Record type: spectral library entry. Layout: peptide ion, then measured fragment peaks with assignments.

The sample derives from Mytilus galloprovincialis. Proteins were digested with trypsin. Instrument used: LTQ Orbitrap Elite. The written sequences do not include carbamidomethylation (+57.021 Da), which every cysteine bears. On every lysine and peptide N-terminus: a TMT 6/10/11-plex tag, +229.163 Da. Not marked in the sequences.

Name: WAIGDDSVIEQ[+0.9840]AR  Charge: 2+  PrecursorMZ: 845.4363
158.092/8.91 y1-17
175.119/30.37 y1
176.159/12.95
230.170/100.00 cleaved tag
246.156/29.61 y2
251.243/38.70
253.254/35.67
255.248/37.70
257.255/55.42
257.267/40.33
259.261/47.09
261.268/57.91
317.174/30.71
376.275/15.99
388.254/14.51 a1
416.249/21.77 b1
487.286/21.64 b2
803.426/28.47 y7
918.450/21.74 y8
974.469/12.01 b7
1274.603/21.44
1532.719/38.43
Probability correct: 95%

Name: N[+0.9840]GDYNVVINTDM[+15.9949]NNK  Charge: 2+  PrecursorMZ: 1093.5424
136.076/2.60 immonium Y
173.150/5.55
175.156/2.97
186.153/6.03
188.160/6.63
230.170/100.00 cleaved tag
248.180/19.86
251.257/77.15
253.242/80.81
253.254/55.91
255.248/51.32
255.261/59.62
257.255/65.23
259.261/52.34
259.274/58.89
272.172/2.64
273.212/21.36
289.207/2.43
301.243/3.23
313.244/5.00
317.203/7.60 a1
330.270/3.36
345.197/78.22 b1
351.312/4.98
376.276/15.38 y1
386.296/2.74
402.218/2.47 b2
430.287/7.29
473.292/2.46 y2-17
490.318/12.42 y2
517.245/35.89 b3
544.326/3.03
559.337/3.68
577.353/2.45
601.348/3.62
604.362/12.12 y3
616.358/3.66
630.335/2.59
652.308/4.73
659.367/2.72
680.309/7.46 b4
687.398/21.95 y4-64
766.355/15.20 a5
794.351/63.43 b5
802.420/4.76 y5-64
865.425/31.86 a6
893.420/46.75 b6
903.475/8.62 y6-64
904.465/2.52
946.469/3.24
964.482/7.68
992.487/39.16 b7
1000.475/2.94
1017.511/10.73 y7-64
1018.498/3.12
1059.553/2.92
1105.576/7.99 b8
1106.560/3.12
1113.574/3.27
1130.599/8.51 y8-64
1219.594/7.17
1435.670/6.29
1651.512/2.42
1729.812/3.13
Probability correct: 99%

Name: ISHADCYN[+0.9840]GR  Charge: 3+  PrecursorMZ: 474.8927
110.071/100.00 immonium H
111.055/6.13
112.087/3.65 immonium R-17
115.087/4.21
116.070/4.41
133.043/11.96 immonium C(cam)
136.076/23.67 immonium Y
158.093/16.63 y1-17
159.076/8.01
173.092/3.63
175.119/25.21 y1
179.093/4.67
197.104/8.66 SH-28 internal
209.104/4.47 HA internal
215.114/8.53 y2-17
215.155/3.66
225.099/4.52 SH internal
230.170/65.99 cleaved tag
232.141/84.50 y2
251.248/30.99
253.242/33.63
255.249/34.33
255.261/28.13
257.255/28.79
257.268/30.67
258.121/4.66
259.262/35.50
259.274/34.53
276.065/3.79 DC internal
296.107/7.82
301.163/6.69
302.147/3.69
312.130/3.64
315.260/24.01 a1
329.239/7.88
330.142/12.57 y3-17
343.254/38.10 b1
347.168/26.87 y3
347.249/7.22
376.275/14.62
386.298/6.94
400.278/3.51
402.292/13.80 a2
412.276/9.56 b2-18
429.304/5.06
430.286/91.63 b2
444.576/3.97
457.220/9.06 b6^2
490.284/4.23
490.320/9.35
493.206/3.59 y4-17
510.232/13.67 y4
521.341/7.65
539.351/65.12 a3
567.346/43.32 b3
589.387/3.53
615.377/5.56
670.263/17.60 y5
753.410/22.06 b5
785.287/11.22 y6
790.427/5.00
792.428/5.12
856.326/10.46 y7
1225.400/4.53
Probability correct: 99%

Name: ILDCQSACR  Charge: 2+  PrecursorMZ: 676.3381
101.071/3.58 immonium Q
112.087/4.32 immonium R-17
133.043/24.93 immonium C(cam)
158.092/8.81 y1-17
175.119/32.13 y1
178.065/7.78
186.153/4.82
188.160/13.21
203.060/3.12
229.119/3.65
230.170/100.00 cleaved tag
232.075/4.73
253.242/35.79
253.254/36.30
255.249/38.82
255.261/48.54
257.256/50.39
257.268/58.30
259.262/73.10
259.274/62.40
261.268/89.75
275.117/3.13
276.065/7.29
289.097/10.39
301.096/3.63
313.259/3.11
315.259/30.54 a1
318.123/24.32 y2-17
335.150/5.50 y2
343.254/24.84 b1
351.312/5.82
358.118/4.87 CQS-18 internal
376.128/5.43 CQS internal
389.154/6.90
404.123/3.74 DCQ internal
406.183/5.35 y3
429.155/3.15
456.338/16.88 b2
473.147/3.76
476.193/3.34 y4-17
493.219/6.90 y4
571.366/49.24 b3
604.246/3.99 y5-17
621.276/4.87 y5
640.389/3.24
690.300/4.74
703.401/8.61 a4
731.397/15.31 b4
748.424/6.85
764.288/3.45 y6-17
781.308/49.17 y6
831.460/5.15 a5
859.455/10.74 b5
896.335/13.05 y7
918.485/4.62
946.492/3.63 b6
1009.419/23.25 y8
1102.512/3.19
1122.502/7.16
1176.508/12.49
1193.539/20.90
1194.541/58.45
1197.553/10.55
1351.665/10.40 precursor
Probability correct: 99%